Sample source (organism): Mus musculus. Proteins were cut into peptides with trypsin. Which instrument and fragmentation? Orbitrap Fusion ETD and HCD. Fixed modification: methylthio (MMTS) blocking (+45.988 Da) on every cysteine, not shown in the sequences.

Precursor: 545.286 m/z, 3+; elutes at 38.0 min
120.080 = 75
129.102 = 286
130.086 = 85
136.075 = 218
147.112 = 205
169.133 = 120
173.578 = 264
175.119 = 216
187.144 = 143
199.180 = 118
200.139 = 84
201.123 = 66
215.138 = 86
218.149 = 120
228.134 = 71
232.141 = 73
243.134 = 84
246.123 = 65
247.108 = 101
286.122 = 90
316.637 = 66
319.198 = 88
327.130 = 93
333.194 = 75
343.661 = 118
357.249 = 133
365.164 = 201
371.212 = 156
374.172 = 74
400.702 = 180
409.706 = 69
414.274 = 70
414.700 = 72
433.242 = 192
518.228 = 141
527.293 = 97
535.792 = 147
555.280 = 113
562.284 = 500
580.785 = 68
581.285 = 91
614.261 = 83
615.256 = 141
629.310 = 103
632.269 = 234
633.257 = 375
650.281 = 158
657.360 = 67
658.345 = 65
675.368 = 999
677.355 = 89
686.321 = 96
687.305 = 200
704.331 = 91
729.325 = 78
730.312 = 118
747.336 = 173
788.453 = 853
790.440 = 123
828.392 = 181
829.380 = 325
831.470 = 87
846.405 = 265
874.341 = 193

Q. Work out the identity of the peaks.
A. 147.112 -> y1 +K, 218.149 -> y2 +A, 319.198 -> y3 +T, 433.242 -> y4 +N, 562.284 -> y5 +E, 675.368 -> y6 +L, 788.453 -> y7 +I, 650.281 -> b5, 747.336 -> b6 +P, 374.172 -> b6 2+, 846.405 -> b7 +V, 129.102 -> y1-H2O, 130.086 -> y1-NH3, 200.139 -> y2-H2O, 201.123 -> y2-NH3, 657.360 -> y6-H2O, 658.345 -> y6-NH3, 518.228 -> b4-NH3, 632.269 -> b5-H2O, 633.257 -> b5-NH3, 316.637 -> b5-H2O 2+, 729.325 -> b6-H2O, 730.312 -> b6-NH3, 365.164 -> b6-H2O 2+, 828.392 -> b7-H2O, 829.380 -> b7-NH3, 414.700 -> b7-H2O 2+, 215.138 -> int LE-CO, 243.134 -> int LE, 136.075 -> Imm-Y

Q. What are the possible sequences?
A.
  QYKDDPVILENTAK - high

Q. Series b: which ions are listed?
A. b5, b6 and b7.

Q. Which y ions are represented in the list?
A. y1, y2, y3, y4, y5, y6 and y7.